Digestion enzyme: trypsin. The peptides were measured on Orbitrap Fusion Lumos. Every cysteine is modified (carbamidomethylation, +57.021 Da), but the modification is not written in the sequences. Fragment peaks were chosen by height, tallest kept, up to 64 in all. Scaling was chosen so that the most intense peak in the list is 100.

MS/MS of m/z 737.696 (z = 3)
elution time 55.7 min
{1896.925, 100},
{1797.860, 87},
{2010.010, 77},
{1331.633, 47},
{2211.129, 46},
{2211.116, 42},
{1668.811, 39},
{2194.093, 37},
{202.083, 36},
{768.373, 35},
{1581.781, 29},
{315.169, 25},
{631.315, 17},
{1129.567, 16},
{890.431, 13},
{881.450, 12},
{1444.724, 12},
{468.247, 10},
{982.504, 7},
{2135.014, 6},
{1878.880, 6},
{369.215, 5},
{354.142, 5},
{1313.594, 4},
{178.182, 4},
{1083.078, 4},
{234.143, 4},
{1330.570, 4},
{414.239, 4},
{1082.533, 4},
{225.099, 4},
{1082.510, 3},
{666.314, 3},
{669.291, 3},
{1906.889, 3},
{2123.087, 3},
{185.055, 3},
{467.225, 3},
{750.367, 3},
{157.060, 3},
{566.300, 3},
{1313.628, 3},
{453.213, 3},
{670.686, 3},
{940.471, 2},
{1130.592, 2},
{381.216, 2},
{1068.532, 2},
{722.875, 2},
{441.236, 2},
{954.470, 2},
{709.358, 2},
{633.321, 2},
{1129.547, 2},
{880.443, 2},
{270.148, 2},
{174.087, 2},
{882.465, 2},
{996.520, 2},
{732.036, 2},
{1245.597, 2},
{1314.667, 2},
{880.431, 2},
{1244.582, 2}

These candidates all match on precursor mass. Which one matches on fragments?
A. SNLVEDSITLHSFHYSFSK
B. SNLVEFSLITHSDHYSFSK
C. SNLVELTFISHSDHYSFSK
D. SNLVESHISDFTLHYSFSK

D, peptide SNLVESHISDFTLHYSFSK.

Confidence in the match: 0.99
Identified fragments: 234.143 y2 | 381.216 y3 | 468.247 y4 | 631.315 y5 | 768.373 y6 | 881.450 y7 | 441.236 y7++ | 982.504 y8 | 1129.567 y9 | 1244.582 y10 | 1331.633 y11 | 666.314 y11++ | 1444.724 y12 | 722.875 y12++ | 1581.781 y13 | 1668.811 y14 | 1797.860 y15 | 1896.925 y16 | 2010.010 y17 | 202.083 b2 | 315.169 b3 | 414.239 b4 | 880.443 b8 | 1082.510 b10 | 750.367 y6-H2O | 1313.628 y11-H2O | 890.431 y15-H2O++ | 1878.880 y16-H2O | 940.471 y16-NH3++ | 996.520 y17-H2O++ | 185.055 b2-NH3 | 1313.594 b12-NH3 | 174.087 a2 | 732.036 prec-NH3+++ | 225.099 internal SH | 354.142 internal ESH | 453.213 internal VESH | 467.225 internal ESHI